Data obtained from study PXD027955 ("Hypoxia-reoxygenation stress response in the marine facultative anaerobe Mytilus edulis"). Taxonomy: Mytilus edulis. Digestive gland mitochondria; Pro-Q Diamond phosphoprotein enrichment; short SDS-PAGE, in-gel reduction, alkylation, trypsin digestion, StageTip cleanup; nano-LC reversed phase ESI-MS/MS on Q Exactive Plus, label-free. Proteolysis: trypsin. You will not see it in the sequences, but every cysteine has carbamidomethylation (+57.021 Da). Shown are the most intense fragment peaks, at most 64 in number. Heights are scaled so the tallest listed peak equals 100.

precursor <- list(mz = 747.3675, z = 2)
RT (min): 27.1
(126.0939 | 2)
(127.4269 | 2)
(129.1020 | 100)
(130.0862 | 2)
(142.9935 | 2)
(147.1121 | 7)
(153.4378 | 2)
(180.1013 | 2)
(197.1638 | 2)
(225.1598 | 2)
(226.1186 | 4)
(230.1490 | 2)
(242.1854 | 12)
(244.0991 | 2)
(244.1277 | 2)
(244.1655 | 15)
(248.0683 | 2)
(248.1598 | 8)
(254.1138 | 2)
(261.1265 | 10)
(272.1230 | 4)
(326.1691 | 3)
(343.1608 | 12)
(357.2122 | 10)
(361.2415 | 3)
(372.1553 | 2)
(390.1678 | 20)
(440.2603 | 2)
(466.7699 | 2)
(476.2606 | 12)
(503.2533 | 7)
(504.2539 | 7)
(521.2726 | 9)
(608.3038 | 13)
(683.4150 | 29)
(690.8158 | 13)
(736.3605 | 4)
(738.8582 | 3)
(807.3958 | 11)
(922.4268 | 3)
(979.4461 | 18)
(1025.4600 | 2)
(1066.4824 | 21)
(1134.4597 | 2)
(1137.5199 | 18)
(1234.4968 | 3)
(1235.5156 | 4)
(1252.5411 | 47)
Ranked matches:
- LKDASGDAQSCITK	99%
Monoisotopic mass: 1492.7192 Da; Error: +0.9 ppm; Matched intensity: 68%; Cleavages seen: 13 of 13; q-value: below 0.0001; Taxon: Mytilus edulis; Order not shown by the fragments: none
Annotation:
ion	m/z
y1	147.1121
y2	248.1598
y3	361.2415
y4	521.2726
y5	608.3038
y6	736.3605
y7	807.3958
y8	922.4268
y9	979.4461
y10	1066.4824
y11	1137.5199
y12	1252.5411
y13++	690.8158
b2	242.1854
b3	357.2122
y1-H2O	129.1020
y1-NH3	130.0862
y2-H2O	230.1490
y12-NH3	1235.5156
b2-NH3	225.1598
prec-NH3++	738.8582
internal KD	244.1277
internal SC	248.0683